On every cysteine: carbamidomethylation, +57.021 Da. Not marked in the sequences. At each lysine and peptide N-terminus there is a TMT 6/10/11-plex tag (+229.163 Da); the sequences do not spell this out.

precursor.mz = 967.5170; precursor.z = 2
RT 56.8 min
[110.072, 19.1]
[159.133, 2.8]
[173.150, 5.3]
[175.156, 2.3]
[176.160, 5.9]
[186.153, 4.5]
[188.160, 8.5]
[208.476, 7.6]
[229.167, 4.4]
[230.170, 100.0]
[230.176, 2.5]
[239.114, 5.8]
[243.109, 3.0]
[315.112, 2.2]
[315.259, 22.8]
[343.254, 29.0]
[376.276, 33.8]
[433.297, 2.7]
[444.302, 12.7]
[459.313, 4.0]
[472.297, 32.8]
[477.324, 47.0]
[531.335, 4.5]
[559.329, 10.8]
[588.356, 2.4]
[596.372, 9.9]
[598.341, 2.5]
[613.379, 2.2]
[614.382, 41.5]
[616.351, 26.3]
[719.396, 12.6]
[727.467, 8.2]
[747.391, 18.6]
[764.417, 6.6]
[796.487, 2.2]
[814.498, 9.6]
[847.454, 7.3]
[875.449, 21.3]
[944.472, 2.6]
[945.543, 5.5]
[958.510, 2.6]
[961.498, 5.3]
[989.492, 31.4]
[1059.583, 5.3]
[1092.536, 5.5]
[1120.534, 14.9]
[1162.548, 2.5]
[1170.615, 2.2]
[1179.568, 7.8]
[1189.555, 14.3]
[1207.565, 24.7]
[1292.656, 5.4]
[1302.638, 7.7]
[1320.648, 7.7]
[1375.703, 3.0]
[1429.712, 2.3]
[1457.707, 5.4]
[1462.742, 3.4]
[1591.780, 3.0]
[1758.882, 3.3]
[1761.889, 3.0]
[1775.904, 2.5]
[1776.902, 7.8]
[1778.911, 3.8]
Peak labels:
  110.072 immonium H
  230.170 whole tag
  239.114 internal HT
  243.109 internal QN
  315.259 a1
  343.254 b1
  376.276 y1
  444.302 a2
  459.313 y2-H2O
  472.297 b2
  477.324 y2
  531.335 a3
  559.329 b3
  588.356 a4
  596.372 y3-H2O
  598.341 b4-H2O
  614.382 y3
  616.351 b4
  719.396 a5
  727.467 y4
  747.391 b5
  796.487 y5-H2O
  814.498 y5
  847.454 a6
  875.449 b6
  945.543 y6
  958.510 precursor-H2O(2+)
  961.498 a7
  989.492 b7
  1059.583 y7
  1092.536 a8
  1120.534 b8
  1170.615 y8-NH3
  1179.568 a9
  1189.555 b9-H2O
  1207.565 b9
  1292.656 a10
  1302.638 b10-H2O
  1320.648 b10
  1375.703 y10
  1429.712 a11
  1457.707 b11
  1462.742 y11
  1591.780 y12
Best match: LESGMQNMSIHTK [firm, 99%]
Chemical formula: C76[13C]8H142N20[15N]2O25S2; Monoisotopic mass: 1933.0167 Da; Share of listed intensity explained: 89%; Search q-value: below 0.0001; Protein: Keratin, type II cytoskeletal 8 (KRT8, P05787); Residues: 402-414; Organism: Homo sapiens; Residues the ladder does not order: none

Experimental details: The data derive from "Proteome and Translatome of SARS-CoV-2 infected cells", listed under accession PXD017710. This one is from Homo sapiens. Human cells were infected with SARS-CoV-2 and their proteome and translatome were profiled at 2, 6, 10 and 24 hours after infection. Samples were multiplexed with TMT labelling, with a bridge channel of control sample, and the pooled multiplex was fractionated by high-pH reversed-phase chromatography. Sample details: run type: fraction series; material: cells; fraction: 7. Protease used: trypsin. Spectra were acquired by HCD fragmentation; the instrument was Q Exactive HF.